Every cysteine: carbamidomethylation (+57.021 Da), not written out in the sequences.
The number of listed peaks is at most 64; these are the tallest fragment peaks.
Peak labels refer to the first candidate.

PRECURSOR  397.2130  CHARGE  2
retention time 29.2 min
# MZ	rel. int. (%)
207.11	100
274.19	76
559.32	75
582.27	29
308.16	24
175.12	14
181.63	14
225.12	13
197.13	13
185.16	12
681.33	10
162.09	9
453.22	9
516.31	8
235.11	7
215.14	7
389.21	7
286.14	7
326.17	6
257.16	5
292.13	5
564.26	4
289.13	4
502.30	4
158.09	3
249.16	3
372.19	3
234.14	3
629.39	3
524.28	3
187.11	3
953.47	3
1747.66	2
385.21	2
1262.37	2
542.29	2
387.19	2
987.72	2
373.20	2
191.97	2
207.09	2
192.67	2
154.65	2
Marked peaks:
| m/z | ion |
|---|---|
| 175.12 | y1 |
| 274.19 | y2 |
| 389.21 | y3 |
| 502.30 | y4 |
| 559.32 | y5 |
| 235.11 | b2 |
| 292.13 | b3 |
| 158.09 | y1-NH3 |
| 257.16 | y2-NH3 |
| 372.19 | y3-NH3 |
| 542.29 | y5-NH3 |
| 207.11 | a2 |
| 286.14 | int GLD |
ID: SFGLDVR
Certainty: confident, 99%
Modifications: none
Chemical formula: C35H56N10O11
Monoisotopic mass: 792.4130 Da
Precursor error: -2.0 ppm
Explained intensity: 61%
Cleavages seen: 5 of 6
Source protein: Peptide-N(4)-(N-acetyl-beta-glucosaminyl)asparagine amidase (PNG1, Q02890)
Position in protein: 204-210
Organism: Saccharomyces cerevisiae
Precursor neutral mass: 792.411 Da
Residues whose order the peaks leave open: S1-F2

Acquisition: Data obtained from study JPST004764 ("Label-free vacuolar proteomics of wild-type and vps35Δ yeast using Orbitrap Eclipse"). Organism: Saccharomyces cerevisiae. Recorded for this sample: strain: BY4741; material: isolated vacuoles; genotype: vps35 deletion; time: stationary phase. Digestion of the proteins employed trypsin. MS/MS on Orbitrap Eclipse, fragmentation by HCD.